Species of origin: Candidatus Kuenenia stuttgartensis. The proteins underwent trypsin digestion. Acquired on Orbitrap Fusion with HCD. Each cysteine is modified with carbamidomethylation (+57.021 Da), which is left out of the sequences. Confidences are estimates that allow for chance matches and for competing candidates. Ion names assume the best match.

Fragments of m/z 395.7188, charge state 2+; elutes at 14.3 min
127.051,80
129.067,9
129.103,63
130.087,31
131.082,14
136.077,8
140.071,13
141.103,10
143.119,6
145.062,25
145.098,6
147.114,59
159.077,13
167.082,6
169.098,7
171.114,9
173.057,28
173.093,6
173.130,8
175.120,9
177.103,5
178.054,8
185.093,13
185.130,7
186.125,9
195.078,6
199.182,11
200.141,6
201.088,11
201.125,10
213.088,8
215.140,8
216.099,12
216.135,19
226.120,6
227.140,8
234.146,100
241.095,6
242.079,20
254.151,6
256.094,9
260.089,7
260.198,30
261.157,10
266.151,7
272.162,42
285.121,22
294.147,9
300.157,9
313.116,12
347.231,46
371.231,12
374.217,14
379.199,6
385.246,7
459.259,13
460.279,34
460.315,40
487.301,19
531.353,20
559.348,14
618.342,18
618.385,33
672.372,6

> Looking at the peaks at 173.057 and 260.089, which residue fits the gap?
That is a gap of 87.032, so it matches serine (S) (residue mass 87.032).

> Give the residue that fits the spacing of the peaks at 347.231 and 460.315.
The residue matching the gap of 113.084 is leucine or isoleucine (L/I), residue mass 113.084.

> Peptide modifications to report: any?
The answer is no.

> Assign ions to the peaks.
147.114 = y1 +K, 234.146 = y2 +S, 347.231 = y3 +I, 460.315 = y4 +L, 531.353 = y5 +A, 618.385 = y6 +S, 173.057 = b2 +GD, 260.089 = b3 +S, 129.103 = y1-H2O, 130.087 = y1-NH3, 216.135 = y2-H2O, 242.079 = b3-H2O, 313.116 = b4-H2O, 145.062 = a2, 254.151 = internal SAL-H2O, 272.162 = internal SAL, 385.246 = internal SALI

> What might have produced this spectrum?
1) GDSALISK (0.99)